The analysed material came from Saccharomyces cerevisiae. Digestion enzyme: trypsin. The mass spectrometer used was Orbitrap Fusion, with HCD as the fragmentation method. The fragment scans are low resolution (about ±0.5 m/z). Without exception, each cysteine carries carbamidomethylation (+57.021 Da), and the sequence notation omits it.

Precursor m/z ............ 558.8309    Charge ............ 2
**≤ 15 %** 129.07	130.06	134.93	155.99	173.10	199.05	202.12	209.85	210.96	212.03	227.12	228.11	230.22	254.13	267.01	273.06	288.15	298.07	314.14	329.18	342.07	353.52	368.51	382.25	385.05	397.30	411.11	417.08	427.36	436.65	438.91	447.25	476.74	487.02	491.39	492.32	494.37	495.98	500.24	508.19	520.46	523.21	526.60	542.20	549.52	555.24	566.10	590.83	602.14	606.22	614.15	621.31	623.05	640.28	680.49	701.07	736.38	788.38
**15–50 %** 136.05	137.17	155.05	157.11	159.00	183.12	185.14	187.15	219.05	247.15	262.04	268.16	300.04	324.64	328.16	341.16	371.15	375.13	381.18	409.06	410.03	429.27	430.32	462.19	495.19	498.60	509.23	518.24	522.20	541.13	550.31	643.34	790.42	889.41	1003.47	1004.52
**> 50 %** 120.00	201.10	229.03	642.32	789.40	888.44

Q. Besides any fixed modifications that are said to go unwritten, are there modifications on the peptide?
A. Yes, namely a heavy SILAC label on K9.

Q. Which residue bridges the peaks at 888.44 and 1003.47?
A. The interval measures 115.03 and matches aspartate (D), residue mass 115.03.

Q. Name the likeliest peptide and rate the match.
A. {"LDVFFNILK[+8.0142]": 0.99}

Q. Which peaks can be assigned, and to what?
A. 155.05 (y1+), 268.16 (y2+), 381.18 (y3+), 495.19 (y4+), 642.32 (y5+), 789.40 (y6+), 888.44 (y7+), 1003.47 (y8+), 229.03 (b2+), 328.16 (b3+), 736.38 (b6+), 210.96 (b2-H2O+), 201.10 (a2+), 300.04 (a3+), 120.00 (Imm-F), 643.34 (y5+ M+1), 790.42 (y6+ M+1), 889.41 (y7+ M+1), 1004.52 (y8+ M+1)

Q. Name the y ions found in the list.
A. y1, y2, y3, y4, y5, y6, y7 and y8.

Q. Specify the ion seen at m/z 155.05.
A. Assignment for m/z 155.05: y1+, i.e. the last residue (K), charge 1+.

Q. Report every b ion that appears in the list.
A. b2, b3 and b6.

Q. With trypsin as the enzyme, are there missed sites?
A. No.